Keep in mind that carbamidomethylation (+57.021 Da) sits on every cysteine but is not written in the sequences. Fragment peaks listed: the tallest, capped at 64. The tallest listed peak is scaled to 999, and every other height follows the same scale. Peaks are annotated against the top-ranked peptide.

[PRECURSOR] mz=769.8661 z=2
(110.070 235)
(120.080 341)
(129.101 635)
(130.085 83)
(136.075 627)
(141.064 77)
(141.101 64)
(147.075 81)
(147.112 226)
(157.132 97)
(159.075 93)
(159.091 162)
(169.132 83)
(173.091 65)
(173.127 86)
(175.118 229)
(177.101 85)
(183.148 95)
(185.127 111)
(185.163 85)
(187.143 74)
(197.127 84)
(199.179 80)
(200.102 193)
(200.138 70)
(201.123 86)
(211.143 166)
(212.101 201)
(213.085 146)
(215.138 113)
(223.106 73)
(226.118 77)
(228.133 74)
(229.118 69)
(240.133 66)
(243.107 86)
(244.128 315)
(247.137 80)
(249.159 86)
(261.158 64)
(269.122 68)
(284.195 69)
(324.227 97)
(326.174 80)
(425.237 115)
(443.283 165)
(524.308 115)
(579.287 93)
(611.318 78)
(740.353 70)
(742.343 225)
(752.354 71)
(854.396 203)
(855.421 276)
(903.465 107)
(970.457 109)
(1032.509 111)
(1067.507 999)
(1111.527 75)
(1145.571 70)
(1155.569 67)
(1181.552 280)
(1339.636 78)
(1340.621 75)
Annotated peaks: y(1) 175.118, y(4) 579.287, y(5) 742.343, y(6) 855.421, y(7) 970.457, y(8) 1067.507, y(9) 1181.552, b(2) 159.075, b(2)-H2O 141.064, b(3)-H2O 212.101, immonium F 120.080, immonium Y 136.075
Sequence: GTAQNPDIYFQER
Conf.: 0.99
Other possibilities: nothing close
Formula: C67H99N19O23; Calculated monoisotopic mass: 1537.7161 Da; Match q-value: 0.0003; Neutral mass: 1537.718 Da; Stretches of unproven order: G1-T2, A3-Q4, F10-E12

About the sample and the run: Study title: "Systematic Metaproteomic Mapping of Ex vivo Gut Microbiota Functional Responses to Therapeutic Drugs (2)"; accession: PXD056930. Recorded for this sample: organism: human gut metagenome; material: feces (ex vivo cultured gut microbiota). The peptides result from digestion with trypsin. Instrument used: Orbitrap Exploris 480. Fragmentation used: HCD.